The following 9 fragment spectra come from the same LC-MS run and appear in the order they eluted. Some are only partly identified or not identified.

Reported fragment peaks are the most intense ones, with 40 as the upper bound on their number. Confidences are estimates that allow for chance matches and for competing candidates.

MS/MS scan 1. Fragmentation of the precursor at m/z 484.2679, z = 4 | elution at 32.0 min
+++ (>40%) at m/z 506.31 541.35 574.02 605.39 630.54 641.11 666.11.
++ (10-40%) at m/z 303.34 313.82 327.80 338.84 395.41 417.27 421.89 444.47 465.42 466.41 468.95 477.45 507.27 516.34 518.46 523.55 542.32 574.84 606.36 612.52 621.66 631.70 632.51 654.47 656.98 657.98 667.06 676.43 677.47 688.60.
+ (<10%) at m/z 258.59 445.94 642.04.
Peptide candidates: none found

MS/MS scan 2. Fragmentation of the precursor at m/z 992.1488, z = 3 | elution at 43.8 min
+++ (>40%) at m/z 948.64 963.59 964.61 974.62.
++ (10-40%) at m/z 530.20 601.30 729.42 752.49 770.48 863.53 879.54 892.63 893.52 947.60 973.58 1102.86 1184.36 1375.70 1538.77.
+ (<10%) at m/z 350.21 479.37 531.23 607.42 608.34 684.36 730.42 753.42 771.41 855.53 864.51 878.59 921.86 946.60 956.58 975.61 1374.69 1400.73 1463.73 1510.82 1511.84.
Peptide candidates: {"VLHEKYPELN[Deamidated]EASPFDM[Oxidation]IDKAPEER": 0.45, "VLHEKYPELNEASPFDM[Oxidation]IDKAPEER as its M+1 isotope": 0.30}
Ion assignments under the best match:
b3	350.21
b4 or y8(2+)	479.37
y4	530.20
y5	601.30
b5	607.42
y6	729.42
y6 13C	730.42
b6-H2O	752.49
b6	770.48
b6 13C	771.41
b15(2+)	878.59
y23(3+)	921.86
y19(2+)	1102.86
y20(2+)	1184.36
b24(2+)	1400.73
y12	1463.73

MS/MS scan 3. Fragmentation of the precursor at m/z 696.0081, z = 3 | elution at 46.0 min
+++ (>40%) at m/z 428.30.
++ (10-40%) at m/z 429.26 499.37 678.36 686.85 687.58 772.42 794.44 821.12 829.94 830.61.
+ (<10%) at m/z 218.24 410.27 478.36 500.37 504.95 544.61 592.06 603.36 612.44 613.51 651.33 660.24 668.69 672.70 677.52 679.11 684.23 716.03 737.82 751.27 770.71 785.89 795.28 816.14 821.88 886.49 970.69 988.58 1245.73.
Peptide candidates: {"HNIISN[Deamidated]ASC[Carbamidomethyl]TTNC[Carbamidomethyl]LAPLAK": 0.60, "HNIISNASC[Carbamidomethyl]TTN[Deamidated]C[Carbamidomethyl]LAPLAK": 0.15, "HN[Deamidated]IISNASC[Carbamidomethyl]TTNC[Carbamidomethyl]LAPLAK": 0.15}
Ion assignments under the best match:
y2	218.24
y4-H2O	410.27
y4	428.30
y4 13C	429.26
b4	478.36
y5	499.37
y5 13C	500.37
y6	612.44
y6 13C	613.51
b13(2+)	737.82
b7	751.27
y7	772.42
b14(2+)	794.44
b15-H2O(2+)	821.12
b15(2+)	829.94
y8	886.49
b18(2+)	970.69

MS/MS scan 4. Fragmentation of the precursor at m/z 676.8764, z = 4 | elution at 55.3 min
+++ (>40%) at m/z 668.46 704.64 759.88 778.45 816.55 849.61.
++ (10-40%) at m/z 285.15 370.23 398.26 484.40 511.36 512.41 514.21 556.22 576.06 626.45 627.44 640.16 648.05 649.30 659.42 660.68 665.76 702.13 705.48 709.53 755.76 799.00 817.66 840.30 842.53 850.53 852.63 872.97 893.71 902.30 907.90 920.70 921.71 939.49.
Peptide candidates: {"LQAKPVIVATQM[Oxidation]LESMIHAPRPTR as its M+1 isotope": 0.25}
Ion assignments:
a3	285.15
b10(2+) or y4-H2O	511.36
y5	626.45
y11(2+)	648.05
y12(2+)	704.64
b8	849.61
b8 13C	850.53
b9	920.70

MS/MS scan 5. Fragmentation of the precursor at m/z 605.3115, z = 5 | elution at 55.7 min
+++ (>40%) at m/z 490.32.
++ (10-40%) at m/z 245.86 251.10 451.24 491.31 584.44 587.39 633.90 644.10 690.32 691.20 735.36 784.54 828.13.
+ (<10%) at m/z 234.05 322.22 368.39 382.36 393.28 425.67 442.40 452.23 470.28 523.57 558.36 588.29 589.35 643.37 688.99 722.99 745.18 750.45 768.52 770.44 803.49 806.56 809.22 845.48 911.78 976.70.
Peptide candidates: {"LHAEPGEKPNPN[Deamidated]DHLGLHFDLTVPFAR": 0.35, "LHAEPGEKPN[Deamidated]PNDHLGLHFDLTVPFAR": 0.20, "LHAEPGEKPNPNDHLGLHFDLTVPFAR as its M+1 isotope": 0.10}
Ion assignments under the best match:
y4(2+)	245.86
b2	251.10
b3	322.22
y3	393.28
b4	451.24
b4 13C	452.23
y4	490.32
y4 13C	491.31
y5	589.35
b12(2+)	643.37
y18(3+)	688.99
y6	690.32
y6 13C	691.20
y7	803.49

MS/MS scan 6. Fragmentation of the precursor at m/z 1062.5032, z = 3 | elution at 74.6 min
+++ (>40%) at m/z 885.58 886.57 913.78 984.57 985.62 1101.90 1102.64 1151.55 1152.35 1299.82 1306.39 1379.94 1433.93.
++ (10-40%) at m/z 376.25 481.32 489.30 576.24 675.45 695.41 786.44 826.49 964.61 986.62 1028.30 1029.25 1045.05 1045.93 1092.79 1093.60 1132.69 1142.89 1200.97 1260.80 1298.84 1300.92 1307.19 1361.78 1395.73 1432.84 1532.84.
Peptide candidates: {"LDAEFPLVVFQTGSGTQSNM[Oxidation]N[Deamidated]TNEVISNR": 0.30, "LDAEFPLVVFQTGSGTQSN[Deamidated]M[Oxidation]NTNEVISNR": 0.25, "LDAEFPLVVFQ[Deamidated]TGSGTQSNM[Oxidation]NTNEVISNR": 0.10, "LDAEFPLVVFQTGSGTQSNM[Oxidation]NTN[Deamidated]EVISNR": 0.10}
Ion assignments under the best match:
y3	376.25
y4	489.30
b5	576.24
b7	786.44
b8	885.58
b8 13C	886.57
y17(2+)	913.78
b9	984.57
y19(2+)	1028.30
y20-H2O(2+)	1092.79
y20(2+)	1101.90
y22(2+)	1200.97
b24(2+)	1299.82
y12	1395.73

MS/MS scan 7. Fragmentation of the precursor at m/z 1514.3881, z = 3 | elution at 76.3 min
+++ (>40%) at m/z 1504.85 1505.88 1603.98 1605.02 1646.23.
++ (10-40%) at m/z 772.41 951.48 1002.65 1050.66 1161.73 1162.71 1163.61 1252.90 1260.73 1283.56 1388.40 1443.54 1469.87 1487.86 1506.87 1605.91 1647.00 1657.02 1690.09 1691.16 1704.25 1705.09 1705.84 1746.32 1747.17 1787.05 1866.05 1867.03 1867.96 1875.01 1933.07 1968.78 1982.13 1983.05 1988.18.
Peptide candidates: {"VDYIDESEVLSPADYAN[Deamidated]HINKWDFDVPFVC[Carbamidomethyl]GATNLGEALR": 0.25, "VDYIDESEVLSPADYANHIN[Deamidated]KWDFDVPFVC[Carbamidomethyl]GATNLGEALR": 0.25, "VDYIDESEVLSPADYANHINKWDFDVPFVC[Carbamidomethyl]GATN[Deamidated]LGEALR": 0.10}
Ion assignments under the best match:
y7	772.41
b8	951.48
b9	1050.66
y11	1161.73
y11 13C	1162.71
y22-H2O(2+)	1252.90
y12	1260.73
b25(2+)	1469.87
y14-NH3	1487.86
y14	1504.85
y14 13C	1505.88
y15	1603.98
y15 13C	1605.02
y29(2+)	1646.23
y30(2+)	1690.09
y31(2+)	1746.32
y32-H2O(2+)	1787.05
y17	1866.05
y35(2+)	1968.78

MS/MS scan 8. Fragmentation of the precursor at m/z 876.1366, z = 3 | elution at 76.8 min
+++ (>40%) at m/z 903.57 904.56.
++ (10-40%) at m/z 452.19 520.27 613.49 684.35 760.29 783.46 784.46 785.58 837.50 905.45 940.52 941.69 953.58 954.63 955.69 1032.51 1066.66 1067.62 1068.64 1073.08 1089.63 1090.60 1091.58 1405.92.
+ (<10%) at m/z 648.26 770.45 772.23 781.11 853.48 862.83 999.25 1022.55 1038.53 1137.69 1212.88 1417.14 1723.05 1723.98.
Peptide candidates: {"LVDVGEAVGIIAAQSIGEPGTQLTMR as its M+1 isotope": 0.60, "LVDVGEAVGIIAAQ[Deamidated]SIGEPGTQLTMR": 0.30}
Ion assignments under the best match:
y8(2+)	452.19
y4	520.27
b6	613.49
y5	648.26
b7	684.35
y15-NH3(2+)	772.23
b8	783.46
b8 13C	784.46
y8	903.57
y8 13C	904.56
b10	953.58
y9	1032.51
a11	1038.53
b11	1066.66
b11 13C	1067.62
y10	1089.63
y10 13C	1090.60
b12	1137.69
b18	1723.05
b18 13C	1723.98

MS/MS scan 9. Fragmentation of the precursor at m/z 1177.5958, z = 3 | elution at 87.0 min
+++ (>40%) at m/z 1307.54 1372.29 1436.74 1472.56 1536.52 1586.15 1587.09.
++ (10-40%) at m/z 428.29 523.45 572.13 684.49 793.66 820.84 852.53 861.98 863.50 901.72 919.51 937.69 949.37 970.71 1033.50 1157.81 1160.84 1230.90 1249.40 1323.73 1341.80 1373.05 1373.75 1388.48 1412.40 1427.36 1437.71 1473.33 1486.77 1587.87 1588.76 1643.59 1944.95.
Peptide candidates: {"NMITGAAQMDGAILVVAATDGPMPQ[Deamidated]THEHVLLAR as its M+1 isotope": 0.25, "NMITGAAQ[Deamidated]MDGAILVVAATDGPMPQ[Deamidated]THEHVLLAR": 0.20}
Ion assignments under the best match:
b16(2+) or y14(2+)	793.66
y17(2+)	937.69
b10	1033.50
y24(2+)	1249.40
y26(2+)	1372.29
y27-H2O(2+)	1427.36
b15	1486.77
y31(2+) or b31(2+)	1586.15
y18	1944.95

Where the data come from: Taxonomy: Cutibacterium granulosum DSM 20700. Protease used: trypsin. Fragment spectra were generated by CID and measured on Orbitrap Fusion Lumos. Low-resolution MS/MS; allow 0.5 m/z on fragment masses.